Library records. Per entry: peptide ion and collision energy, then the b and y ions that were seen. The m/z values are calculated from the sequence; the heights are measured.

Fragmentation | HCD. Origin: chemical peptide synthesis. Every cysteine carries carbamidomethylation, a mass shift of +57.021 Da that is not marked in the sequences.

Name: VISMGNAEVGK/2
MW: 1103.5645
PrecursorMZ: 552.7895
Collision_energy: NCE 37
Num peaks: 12
147.113 300 y_1
204.134 390 y_2
213.160 629 b_2
300.192 180 b_3
303.203 519 y_3
432.245 250 y_4
503.282 210 y_5
617.325 110 y_6
674.347 589 y_7
805.387 220 y_8
892.419 999 y_9
1005.503 60 y_10

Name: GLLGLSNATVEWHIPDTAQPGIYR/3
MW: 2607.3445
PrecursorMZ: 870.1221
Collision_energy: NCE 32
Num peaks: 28
171.113 140 b_2
175.119 40 y_1
284.197 60 b_3
338.182 20 y_2
341.218 140 b_4
454.302 20 b_5
559.285 30 y_10++
605.341 170 y_5
684.357 20 y_12++
733.399 30 y_6
777.397 10 y_13++
804.436 20 y_7
841.918 20 y_14++
891.452 10 y_15++
905.484 170 y_8
941.976 30 y_16++
977.495 30 y_17++
1020.511 40 y_9
1034.516 40 y_18++
1078.032 90 y_19++
1117.564 999 y_10
1134.574 20 y_20++
1163.085 80 y_21++
1219.627 10 y_22++
1230.648 180 y_11
1367.707 110 y_12
1553.786 50 y_13
1682.828 30 y_14

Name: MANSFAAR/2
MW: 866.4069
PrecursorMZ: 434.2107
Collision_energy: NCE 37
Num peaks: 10
175.119 619 y_1
203.085 340 b_2
246.156 150 y_2
317.128 70 b_3
317.193 420 y_3
404.160 20 b_4
464.262 380 y_4
551.294 589 y_5
665.337 999 y_6
736.374 789 y_7